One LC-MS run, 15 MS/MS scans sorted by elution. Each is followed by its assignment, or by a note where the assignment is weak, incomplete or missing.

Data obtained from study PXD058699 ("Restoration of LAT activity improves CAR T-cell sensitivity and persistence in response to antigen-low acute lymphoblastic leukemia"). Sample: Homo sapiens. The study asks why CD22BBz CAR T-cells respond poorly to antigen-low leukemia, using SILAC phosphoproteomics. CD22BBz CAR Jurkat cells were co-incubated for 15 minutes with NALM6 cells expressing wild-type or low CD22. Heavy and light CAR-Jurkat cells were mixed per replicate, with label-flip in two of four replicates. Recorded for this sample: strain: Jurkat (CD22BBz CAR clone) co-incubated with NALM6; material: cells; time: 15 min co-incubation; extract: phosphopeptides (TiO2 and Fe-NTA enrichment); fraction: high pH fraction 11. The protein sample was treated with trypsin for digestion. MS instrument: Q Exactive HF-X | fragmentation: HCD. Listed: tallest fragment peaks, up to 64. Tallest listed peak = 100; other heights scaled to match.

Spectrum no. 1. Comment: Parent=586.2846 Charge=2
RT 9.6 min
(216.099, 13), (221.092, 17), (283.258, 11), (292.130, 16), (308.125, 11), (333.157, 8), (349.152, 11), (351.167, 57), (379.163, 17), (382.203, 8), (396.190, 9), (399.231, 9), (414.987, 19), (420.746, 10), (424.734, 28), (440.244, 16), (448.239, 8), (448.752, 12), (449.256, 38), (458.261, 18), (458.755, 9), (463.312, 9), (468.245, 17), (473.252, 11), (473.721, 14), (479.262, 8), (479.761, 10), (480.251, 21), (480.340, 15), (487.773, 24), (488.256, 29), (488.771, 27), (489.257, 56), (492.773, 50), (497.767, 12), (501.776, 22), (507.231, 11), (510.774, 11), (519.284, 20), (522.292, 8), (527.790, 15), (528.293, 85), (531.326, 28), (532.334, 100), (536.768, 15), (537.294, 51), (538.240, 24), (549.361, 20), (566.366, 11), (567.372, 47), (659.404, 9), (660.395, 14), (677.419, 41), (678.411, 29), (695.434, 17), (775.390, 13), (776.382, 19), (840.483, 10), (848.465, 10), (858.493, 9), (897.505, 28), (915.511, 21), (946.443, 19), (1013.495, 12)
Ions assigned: 283.26: y2 +K(+4)K(+4) | 1013.50: y8 | 216.10: b3 +ASG | 379.16: b4 +Y | 480.34: y4-98 | 567.37: y5-98 | 695.43: y6-98 | 775.39: y6-18 | 776.38: y6-17 | 858.49: y7-98 | 915.51: y8-98 | 458.26: y8-98^2 | 501.78: y9-98^2 | 351.17: a4 | 537.29: prec-98^2 | 308.13: int SGY | 349.15: int GYQ
Best match: ASGYQSS(ph)QK(+4)K(+4) (95%)

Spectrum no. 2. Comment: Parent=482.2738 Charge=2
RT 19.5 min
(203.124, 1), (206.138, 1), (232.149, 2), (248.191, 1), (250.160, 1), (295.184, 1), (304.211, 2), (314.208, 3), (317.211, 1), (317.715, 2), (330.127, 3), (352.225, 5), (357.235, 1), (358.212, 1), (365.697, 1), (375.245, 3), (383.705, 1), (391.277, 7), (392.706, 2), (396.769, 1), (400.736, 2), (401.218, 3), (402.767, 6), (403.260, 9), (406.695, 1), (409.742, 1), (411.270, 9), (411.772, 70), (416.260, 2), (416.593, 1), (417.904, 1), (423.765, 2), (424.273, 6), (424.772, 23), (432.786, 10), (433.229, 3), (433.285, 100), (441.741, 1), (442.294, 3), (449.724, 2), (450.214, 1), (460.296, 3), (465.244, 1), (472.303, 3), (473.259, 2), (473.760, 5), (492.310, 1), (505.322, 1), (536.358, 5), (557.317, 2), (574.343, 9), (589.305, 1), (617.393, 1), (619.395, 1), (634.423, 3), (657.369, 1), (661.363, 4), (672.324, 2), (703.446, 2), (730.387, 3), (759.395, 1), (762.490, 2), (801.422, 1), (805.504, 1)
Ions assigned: nothing assigned
Best match: unassigned

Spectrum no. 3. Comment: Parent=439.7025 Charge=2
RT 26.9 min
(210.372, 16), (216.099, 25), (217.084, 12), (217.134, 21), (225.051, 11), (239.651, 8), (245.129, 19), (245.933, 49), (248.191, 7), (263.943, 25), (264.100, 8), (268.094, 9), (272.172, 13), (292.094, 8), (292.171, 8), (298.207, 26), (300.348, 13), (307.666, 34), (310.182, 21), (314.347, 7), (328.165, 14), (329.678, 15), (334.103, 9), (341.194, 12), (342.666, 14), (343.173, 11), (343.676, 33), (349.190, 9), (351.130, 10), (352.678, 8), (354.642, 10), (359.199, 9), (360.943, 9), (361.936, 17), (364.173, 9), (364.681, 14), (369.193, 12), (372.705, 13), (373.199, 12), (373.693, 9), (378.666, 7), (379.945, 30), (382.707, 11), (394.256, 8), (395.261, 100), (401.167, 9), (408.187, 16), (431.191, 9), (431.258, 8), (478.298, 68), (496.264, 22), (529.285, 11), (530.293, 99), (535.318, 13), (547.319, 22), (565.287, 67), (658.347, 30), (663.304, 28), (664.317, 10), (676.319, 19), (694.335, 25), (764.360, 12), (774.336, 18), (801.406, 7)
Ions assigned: 298.21: y2 +FK(+4) | 395.26: y3 +P | 663.30: y5 +ST(ph) | 764.36: y6 +T | 216.10: b2 +NT | 478.30: y4-98 | 239.65: y4-98^2 | 431.19: prec-17^2
Best match: NTST(ph)PFK(+4) (90%) or NTS(ph)TPFK(+4) (5%)
Too few site-determining ions to place the modification firmly.

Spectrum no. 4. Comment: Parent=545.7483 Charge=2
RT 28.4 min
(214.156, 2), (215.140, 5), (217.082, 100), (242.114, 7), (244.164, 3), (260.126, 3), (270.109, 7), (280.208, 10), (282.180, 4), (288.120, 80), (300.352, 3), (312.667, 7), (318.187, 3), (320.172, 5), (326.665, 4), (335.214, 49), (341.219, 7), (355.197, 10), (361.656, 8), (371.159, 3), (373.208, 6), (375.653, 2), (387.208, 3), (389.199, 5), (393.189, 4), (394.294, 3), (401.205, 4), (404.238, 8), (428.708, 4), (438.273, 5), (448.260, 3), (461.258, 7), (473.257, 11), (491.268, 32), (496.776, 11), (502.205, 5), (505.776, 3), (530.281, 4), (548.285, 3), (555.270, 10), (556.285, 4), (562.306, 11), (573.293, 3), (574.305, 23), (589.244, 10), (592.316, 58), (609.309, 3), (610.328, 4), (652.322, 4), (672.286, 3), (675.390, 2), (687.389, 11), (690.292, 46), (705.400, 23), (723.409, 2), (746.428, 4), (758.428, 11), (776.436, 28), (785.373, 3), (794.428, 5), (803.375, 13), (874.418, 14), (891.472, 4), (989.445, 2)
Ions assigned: 335.21: y3 +PGR(+6) | 502.21: y4 +S(ph) | 589.24: y5 +S | 690.29: y6 +T | 803.38: y7 +L | 874.42: y8 +A | 989.45: y9 +D | 217.08: b2 +TD | 288.12: b3 +A | 401.21: b4 +L | 318.19: y3-17 | 404.24: y4-98 | 491.27: y5-98 | 592.32: y6-98 | 672.29: y6-18 | 705.40: y7-98 | 785.37: y7-18 | 393.19: y7-18^2 | 776.44: y8-98 | 428.71: y8-18^2 | 891.47: y9-98 | 270.11: b3-18 | 260.13: a3 | 373.21: a4 | 215.14: int LT
Best match: TDALTSS(ph)PGR(+6) (98%)

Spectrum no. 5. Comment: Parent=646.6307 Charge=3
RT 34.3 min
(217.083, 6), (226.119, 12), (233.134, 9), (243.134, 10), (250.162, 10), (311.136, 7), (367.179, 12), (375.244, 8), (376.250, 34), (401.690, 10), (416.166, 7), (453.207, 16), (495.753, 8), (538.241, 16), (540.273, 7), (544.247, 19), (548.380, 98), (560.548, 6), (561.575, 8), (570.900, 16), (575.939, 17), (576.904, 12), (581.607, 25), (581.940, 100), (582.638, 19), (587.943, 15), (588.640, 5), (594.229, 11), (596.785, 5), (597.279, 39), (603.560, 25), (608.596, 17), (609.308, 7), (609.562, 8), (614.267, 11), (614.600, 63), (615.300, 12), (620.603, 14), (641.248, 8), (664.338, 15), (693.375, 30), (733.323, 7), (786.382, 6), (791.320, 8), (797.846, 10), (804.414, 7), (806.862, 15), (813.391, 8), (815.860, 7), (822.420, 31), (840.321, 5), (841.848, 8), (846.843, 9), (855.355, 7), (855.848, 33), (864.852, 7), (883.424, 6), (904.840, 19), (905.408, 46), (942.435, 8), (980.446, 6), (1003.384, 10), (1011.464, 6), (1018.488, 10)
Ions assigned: 376.25: y3 +PQK(+4) | 693.38: y6 +STE | 822.42: y7 +E | 250.16: b2 +SR(+6) | 664.34: b6 | 1003.38: b9 +GS(ph)D | 804.41: y7-18 | 233.13: b2-17 | 905.41: b9-98 | 453.21: b9-98^2 | 1018.49: b10-98
Best match: SR(+6)PTSEGS(ph)DIESTEPQK(+4) (85%)

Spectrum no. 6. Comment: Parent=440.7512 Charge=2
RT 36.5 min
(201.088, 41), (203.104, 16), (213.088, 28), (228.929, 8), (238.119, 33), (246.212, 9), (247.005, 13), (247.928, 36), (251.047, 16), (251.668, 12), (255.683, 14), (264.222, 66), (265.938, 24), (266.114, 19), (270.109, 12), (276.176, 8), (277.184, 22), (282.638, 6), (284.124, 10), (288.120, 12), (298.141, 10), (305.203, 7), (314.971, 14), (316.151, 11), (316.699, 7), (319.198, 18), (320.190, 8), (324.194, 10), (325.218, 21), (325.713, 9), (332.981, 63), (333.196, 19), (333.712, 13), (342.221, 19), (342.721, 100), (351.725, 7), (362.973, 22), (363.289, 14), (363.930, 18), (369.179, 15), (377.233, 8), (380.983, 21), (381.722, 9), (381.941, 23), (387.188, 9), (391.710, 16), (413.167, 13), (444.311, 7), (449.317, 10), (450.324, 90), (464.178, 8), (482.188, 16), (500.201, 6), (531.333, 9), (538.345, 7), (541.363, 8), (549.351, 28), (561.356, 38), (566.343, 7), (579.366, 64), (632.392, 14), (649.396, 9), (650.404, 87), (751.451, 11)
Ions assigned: 264.22: y2 +LK(+4) | 363.29: y3 +V | 450.32: y4 +S | 579.37: y5 +E | 650.40: y6 +A | 751.45: y7 +T | 246.21: y2-18 | 561.36: y5-18 | 632.39: y6-18 | 316.70: y6-18^2 | 213.09: b2-18 | 284.12: b3-18 | 413.17: b4-18 | 500.20: b5-18 | 203.10: a2 | 270.11: int AES-18 | 288.12: int AES | 298.14: int ESV-18 | 316.15: int ESV | 387.19: int AESV
Best match: ETAESVLK(+4) (99%)

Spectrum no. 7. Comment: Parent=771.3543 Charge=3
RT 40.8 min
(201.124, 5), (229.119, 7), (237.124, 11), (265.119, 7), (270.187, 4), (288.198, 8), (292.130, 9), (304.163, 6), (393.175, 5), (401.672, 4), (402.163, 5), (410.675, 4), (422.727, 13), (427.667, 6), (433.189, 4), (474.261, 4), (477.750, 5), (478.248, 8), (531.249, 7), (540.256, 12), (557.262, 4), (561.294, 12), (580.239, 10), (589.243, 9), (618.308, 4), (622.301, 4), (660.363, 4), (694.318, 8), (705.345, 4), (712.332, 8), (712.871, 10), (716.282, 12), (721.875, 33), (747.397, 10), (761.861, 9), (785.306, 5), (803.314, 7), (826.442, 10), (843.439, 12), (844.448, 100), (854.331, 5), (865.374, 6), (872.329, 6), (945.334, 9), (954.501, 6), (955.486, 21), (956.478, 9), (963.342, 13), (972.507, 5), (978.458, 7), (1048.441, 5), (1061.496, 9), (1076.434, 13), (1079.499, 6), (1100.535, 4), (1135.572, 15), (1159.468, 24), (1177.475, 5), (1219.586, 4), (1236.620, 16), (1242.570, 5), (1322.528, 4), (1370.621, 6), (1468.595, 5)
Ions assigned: 288.20: y2 +HK(+4) | 474.26: y4 +GE | 561.29: y5 +S | 660.36: y6 +V | 747.40: y7 +S | 844.45: y8 +P | 422.73: y8^2 | 972.51: y9 +Q | 1135.57: y10 +Y | 1236.62: y11 +T | 716.28: b7 | 803.31: b8 +S | 402.16: b8^2 | 963.34: b9 +C(cam) | 1076.43: b10 +I | 1177.48: b11 +T | 589.24: b11^2 | 1468.60: b13 +YQ | 270.19: y2-18 | 229.12: y4-17^2 | 826.44: y8-18 | 954.50: y9-18 | 955.49: y9-17 | 477.75: y9-18^2 | 478.25: y9-17^2 | 1219.59: y11-17 | 618.31: b7-98 | 705.35: b8-98 | 785.31: b8-18 | 865.37: b9-98 | 945.33: b9-18 | 433.19: b9-98^2 | 978.46: b10-98 | 1079.50: b11-98 | 1159.47: b11-18 | 540.26: b11-98^2 | 580.24: b11-18^2 | 1242.57: b12-98 | 1322.53: b12-18 | 1370.62: b13-98 | 1048.44: a10 | 237.12: int TY-28 | 265.12: int TY | 292.13: int YQ | 393.18: int TYQ | 557.26: int PSVSGE
Best match: R(+6)AGS(ph)SGNSC(cam)ITYQPSVSGEHK(+4) (50%) or R(+6)AGSS(ph)GNSC(cam)ITYQPSVSGEHK(+4) (45%)
Too few site-determining ions to place the modification firmly.

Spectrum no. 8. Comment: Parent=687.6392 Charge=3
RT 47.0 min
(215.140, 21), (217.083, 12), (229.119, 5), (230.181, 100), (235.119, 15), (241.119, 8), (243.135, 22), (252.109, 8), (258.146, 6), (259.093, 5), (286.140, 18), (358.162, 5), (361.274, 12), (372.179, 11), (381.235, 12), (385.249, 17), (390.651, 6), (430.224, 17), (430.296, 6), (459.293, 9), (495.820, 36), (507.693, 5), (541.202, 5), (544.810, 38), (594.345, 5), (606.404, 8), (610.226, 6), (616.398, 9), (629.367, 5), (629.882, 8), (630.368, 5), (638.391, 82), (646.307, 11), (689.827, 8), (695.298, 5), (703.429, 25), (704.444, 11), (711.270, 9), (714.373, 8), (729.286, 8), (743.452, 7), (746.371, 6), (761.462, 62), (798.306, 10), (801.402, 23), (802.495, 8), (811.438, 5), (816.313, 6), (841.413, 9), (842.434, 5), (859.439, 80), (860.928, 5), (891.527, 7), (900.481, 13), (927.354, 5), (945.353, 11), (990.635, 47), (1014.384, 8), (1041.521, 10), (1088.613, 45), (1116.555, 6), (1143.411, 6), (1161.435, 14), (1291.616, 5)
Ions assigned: 361.27: y3 +PLK(+4) | 714.37: y6 +SVS(ph) | 801.40: y7 +S | 900.48: y8 +V | 1116.56: y10 +SE | 252.11: b2 +NH | 541.20: b5 +SDS | 729.29: b7 +ST | 816.31: b8 +S | 945.35: b9 +E | 1161.44: b11 +SE | 430.30: y4-98 | 616.40: y6-98 | 703.43: y7-98 | 802.50: y8-98 | 610.23: b6-18 | 711.27: b7-18 | 798.31: b8-18 | 927.35: b9-18 | 1014.38: b10-18 | 507.69: b10-18^2 | 1143.41: b11-18
Best match: NHSDSSTSESEVSSVS(ph)PLK(+4) (90%) or NHSDSSTSESEVSS(ph)VSPLK(+4) (10%)
Too few site-determining ions to place the modification firmly.

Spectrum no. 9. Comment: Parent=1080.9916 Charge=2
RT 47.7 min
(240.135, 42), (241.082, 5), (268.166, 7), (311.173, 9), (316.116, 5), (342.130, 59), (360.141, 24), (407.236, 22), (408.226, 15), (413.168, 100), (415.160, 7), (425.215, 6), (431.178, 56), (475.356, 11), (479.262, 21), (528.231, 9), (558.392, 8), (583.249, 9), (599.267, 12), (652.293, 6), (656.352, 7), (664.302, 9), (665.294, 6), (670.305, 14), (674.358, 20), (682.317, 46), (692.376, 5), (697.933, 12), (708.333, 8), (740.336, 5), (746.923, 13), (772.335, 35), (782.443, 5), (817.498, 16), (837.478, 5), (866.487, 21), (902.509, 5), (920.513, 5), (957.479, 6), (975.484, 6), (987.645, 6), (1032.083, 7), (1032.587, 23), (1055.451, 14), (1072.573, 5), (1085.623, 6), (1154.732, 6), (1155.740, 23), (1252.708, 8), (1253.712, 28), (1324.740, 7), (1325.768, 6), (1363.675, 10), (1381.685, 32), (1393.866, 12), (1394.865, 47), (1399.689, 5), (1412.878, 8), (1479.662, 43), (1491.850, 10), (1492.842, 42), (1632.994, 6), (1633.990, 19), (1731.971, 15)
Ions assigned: 407.24: y3 +PER(+6) | 772.34: y6 +PST(ph) | 1055.45: y9 +PAD | 1479.66: y13 | 740.34: y13^2 | 415.16: b5 | 583.25: b7 +PA | 682.32: b8 +V | 674.36: y6-98 | 957.48: y9-98 | 1381.69: y13-98 | 664.30: b8-18 | 665.29: b8-17 | 268.17: int PAV | 425.22: int PAQQ
Best match: GGQGDPAVPAQQPADPST(ph)PER(+6) (65%) or GGQGDPAVPAQQPADPS(ph)TPER(+6) (25%)
Too few site-determining ions to place the modification firmly.

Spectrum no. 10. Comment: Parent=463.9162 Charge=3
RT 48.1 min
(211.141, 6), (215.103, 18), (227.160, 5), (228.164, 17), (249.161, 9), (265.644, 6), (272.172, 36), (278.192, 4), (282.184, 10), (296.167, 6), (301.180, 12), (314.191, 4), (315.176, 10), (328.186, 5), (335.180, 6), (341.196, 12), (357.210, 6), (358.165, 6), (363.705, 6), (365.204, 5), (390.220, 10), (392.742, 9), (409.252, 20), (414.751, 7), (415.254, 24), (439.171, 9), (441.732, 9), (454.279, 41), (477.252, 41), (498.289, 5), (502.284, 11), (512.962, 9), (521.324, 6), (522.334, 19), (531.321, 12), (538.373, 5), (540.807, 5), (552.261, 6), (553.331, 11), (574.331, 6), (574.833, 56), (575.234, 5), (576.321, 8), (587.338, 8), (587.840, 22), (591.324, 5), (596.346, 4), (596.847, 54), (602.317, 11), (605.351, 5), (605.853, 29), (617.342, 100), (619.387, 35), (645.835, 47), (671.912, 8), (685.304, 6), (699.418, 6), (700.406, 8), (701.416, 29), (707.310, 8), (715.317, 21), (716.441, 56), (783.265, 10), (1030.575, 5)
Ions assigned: 296.17: y2 +DR(+6) | 409.25: y3 +L | 522.33: y4 +L | 619.39: y5 +P | 716.44: y6 +P | 602.32: y10^2 | 645.84: y11^2 +S | 699.42: y6-17 | 553.33: y10-98^2 | 596.85: y11-98^2 | 576.32: b6-98
Best match: VSGR(+6)TS(ph)PPLLDR(+6) (90%) or VSGR(+6)T(ph)SPPLLDR(+6) (10%)
Too few site-determining ions to place the modification firmly.

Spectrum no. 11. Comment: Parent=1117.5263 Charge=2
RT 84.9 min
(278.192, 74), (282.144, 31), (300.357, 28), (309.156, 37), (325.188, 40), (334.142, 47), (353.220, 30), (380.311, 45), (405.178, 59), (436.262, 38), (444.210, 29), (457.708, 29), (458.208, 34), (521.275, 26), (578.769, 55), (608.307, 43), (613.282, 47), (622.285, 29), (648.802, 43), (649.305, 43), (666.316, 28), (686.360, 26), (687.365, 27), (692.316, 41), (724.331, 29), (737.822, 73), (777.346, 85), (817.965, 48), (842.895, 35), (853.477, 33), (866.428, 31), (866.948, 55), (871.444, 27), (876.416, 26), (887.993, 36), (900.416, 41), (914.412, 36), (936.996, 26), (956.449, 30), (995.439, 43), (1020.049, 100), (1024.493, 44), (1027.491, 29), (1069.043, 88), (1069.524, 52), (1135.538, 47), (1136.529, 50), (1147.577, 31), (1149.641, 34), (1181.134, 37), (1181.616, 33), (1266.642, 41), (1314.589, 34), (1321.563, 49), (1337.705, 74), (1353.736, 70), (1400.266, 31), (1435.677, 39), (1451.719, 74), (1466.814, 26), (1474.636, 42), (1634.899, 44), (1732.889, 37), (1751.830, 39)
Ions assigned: 380.31: y3 +PK(+4)K(+4) | 1024.49: y9 | 1135.54: y10-17 | 334.14: b3-98 | 405.18: b4-98 | 686.36: b7-98 | 871.44: b9-98
Best match: T(ph)YSAPAINAIQGGSFES(ph)PK(+4)K(+4) (75%) or TYS(ph)APAINAIQGGSFES(ph)PK(+4)K(+4) (10%)
Too few site-determining ions to place the modification firmly.

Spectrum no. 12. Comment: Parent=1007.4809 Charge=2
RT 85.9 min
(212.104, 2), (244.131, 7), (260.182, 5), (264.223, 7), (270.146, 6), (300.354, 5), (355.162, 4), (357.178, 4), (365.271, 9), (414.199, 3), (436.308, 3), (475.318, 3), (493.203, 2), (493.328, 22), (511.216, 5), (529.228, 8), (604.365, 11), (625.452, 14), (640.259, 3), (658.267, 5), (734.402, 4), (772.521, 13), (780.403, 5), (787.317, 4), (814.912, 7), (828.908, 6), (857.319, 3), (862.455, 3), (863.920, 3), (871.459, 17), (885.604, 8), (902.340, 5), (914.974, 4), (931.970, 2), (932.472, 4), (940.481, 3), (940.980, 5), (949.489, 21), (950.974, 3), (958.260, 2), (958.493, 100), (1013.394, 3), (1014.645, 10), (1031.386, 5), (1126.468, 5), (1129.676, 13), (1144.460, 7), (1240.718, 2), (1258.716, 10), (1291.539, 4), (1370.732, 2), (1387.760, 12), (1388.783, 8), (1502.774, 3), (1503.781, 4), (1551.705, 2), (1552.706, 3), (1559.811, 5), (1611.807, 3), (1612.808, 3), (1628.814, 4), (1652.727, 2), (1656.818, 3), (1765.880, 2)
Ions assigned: 264.22: y2 +LK(+4) | 365.27: y3 +T | 436.31: y4 +A | 493.33: y5 +G | 625.45: y6 +K(+4) | 772.52: y7 +F | 885.60: y8 +L | 1014.65: y9 +E | 1129.68: y10 +D | 1258.72: y11 +E | 1387.76: y12 +E | 1502.77: y13 +D | 1559.81: y14 +G | 780.40: y14^2 | 475.32: y5-18 | 1240.72: y11-18 | 1370.73: y12-17 | 814.91: y15-98^2 | 871.46: y16-98^2 | 914.97: y17-98^2 | 270.15: b3-18 | 357.18: b4-98 | 414.20: b5-98 | 529.23: b6-98 | 658.27: b7-98 | 787.32: b8-98 | 902.34: b9-98 | 1031.39: b10-98 | 1144.46: b11-98 | 1291.54: b12-98 | 1551.71: b15-98 | 958.49: prec-98^2 | 1503.78: y13 13C | 1552.71: b15-98 13C
Best match: SSLS(ph)GDEEDELFK(+4)GATLK(+4) (99%)

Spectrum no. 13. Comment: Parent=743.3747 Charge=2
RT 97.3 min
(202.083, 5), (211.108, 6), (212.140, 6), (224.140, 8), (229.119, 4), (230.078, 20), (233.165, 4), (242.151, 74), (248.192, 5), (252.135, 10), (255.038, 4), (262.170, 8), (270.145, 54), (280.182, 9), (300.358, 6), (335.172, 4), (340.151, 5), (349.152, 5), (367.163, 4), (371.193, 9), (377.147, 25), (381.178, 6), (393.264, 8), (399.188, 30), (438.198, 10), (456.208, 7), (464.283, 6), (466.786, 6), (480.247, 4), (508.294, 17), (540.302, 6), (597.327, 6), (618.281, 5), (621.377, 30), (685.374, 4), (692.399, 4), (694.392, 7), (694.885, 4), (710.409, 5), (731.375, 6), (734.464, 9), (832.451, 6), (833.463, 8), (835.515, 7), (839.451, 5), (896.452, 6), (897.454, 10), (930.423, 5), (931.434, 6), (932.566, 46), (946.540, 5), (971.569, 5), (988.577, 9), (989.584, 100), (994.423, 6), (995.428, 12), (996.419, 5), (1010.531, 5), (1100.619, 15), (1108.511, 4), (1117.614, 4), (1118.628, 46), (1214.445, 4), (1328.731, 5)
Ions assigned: 280.18: y2 +EK(+4) | 393.26: y3 +I | 508.29: y4 +D | 621.38: y5 +L | 734.46: y6 +I | 835.52: y7 +T | 932.57: y8 +P | 466.79: y8^2 | 989.58: y9 +G | 1118.63: y10 +E | 255.04: b2 +SS(ph) | 262.17: y2-18 | 971.57: y9-18 | 1100.62: y10-18 | 270.15: b3-98 | 399.19: b4-98 | 456.21: b5-98 | 694.39: prec-98^2 | 229.12: int LD | 540.30: int PTILD
Best match: SS(ph)LEGPTILDIEK(+4) (55%) or S(ph)SLEGPTILDIEK(+4) (40%)
Too few site-determining ions to place the modification firmly.

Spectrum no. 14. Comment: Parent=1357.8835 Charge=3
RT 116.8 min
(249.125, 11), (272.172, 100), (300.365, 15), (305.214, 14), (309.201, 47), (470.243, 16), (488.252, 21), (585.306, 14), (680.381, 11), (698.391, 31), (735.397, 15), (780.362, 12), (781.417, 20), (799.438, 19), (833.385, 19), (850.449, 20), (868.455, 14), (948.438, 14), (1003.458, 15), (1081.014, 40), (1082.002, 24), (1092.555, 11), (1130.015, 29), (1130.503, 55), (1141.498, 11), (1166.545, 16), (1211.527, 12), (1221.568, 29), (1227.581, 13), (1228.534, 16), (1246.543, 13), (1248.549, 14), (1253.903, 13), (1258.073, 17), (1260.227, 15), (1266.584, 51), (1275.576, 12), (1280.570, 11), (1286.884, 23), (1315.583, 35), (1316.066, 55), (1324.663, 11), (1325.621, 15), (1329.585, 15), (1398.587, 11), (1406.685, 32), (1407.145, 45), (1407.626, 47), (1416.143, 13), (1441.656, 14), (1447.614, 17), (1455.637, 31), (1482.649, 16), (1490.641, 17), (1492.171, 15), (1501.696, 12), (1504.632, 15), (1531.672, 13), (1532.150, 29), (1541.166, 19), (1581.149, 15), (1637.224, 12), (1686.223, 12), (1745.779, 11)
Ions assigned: 272.17: y2 +PR | 833.39: y7 | 1003.46: y9 +GL | 1166.55: y10 +Y | 780.36: y13^2 +HQQ | 1745.78: y14 +W | 1130.02: y19^2 | 1315.58: y23^2 | 1504.63: y27^2 | 249.13: b2 +FT | 735.40: y7-98 | 1324.66: y12-98 | 1081.01: y19-98^2 | 1266.58: y23-98^2 | 1455.64: y27-98^2 | 488.25: b5-98 | 585.31: b6-98 | 698.39: b7-98 | 799.44: b8-98
Best match: FTLGS(ph)PLTS(ph)PGGS(ph)PGGC(cam)PGEETWHQQYGLGHSLS(ph)PR (75%) or FTLGS(ph)PLTS(ph)PGGS(ph)PGGC(cam)PGEETWHQQYGLGHS(ph)LSPR (10%)
Too few site-determining ions to place the modification firmly.

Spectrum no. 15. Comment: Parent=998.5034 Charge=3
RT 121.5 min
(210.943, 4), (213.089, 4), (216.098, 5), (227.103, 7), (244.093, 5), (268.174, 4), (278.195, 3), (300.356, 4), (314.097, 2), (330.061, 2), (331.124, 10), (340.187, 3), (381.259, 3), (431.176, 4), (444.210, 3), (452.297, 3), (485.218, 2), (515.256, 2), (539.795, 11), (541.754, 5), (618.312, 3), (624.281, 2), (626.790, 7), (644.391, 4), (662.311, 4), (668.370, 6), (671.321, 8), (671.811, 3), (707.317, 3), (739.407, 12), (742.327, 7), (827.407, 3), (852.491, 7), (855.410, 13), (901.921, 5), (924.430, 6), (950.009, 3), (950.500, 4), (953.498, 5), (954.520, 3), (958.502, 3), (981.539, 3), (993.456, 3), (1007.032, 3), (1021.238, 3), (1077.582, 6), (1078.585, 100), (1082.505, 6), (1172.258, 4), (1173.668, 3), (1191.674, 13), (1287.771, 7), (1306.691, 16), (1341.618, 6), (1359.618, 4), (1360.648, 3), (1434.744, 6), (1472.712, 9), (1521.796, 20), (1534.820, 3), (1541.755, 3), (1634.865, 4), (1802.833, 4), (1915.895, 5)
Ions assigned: 268.17: y2 +SR(+6) | 381.26: y3 +L | 452.30: y4 +A | 668.37: y6 +SE | 739.41: y7 +A | 852.49: y8 +I | 981.54: y9 +E | 1078.59: y10 +P | 539.80: y10^2 | 1191.67: y11 +I | 1306.69: y12 +D | 1434.74: y13 +Q | 1521.80: y14 +S | 1634.87: y15 +L | 431.18: b3 +TR(+6)S(ph) | 742.33: b6 +PDV | 855.41: b7 +I | 1359.62: b13 | 1472.71: b14 +L | 1802.83: b17 +SQD | 901.92: b17^2 | 1915.90: b18 +I | 1173.67: y11-18 | 924.43: b8-18 | 1082.51: b10-18 | 541.75: b10-18^2 | 1341.62: b13-18 | 671.32: b13-18^2 | 671.81: b13-17^2 | 1541.76: b15-18 | 213.09: int PD | 216.10: int SQ | 227.10: int PE | 244.09: int QD | 331.12: int SQD | 340.19: int IPE | 444.21: int LSQD
Best match: TR(+6)S(ph)PDVISSASTALSQDIPEIASEALSR(+6) (95%)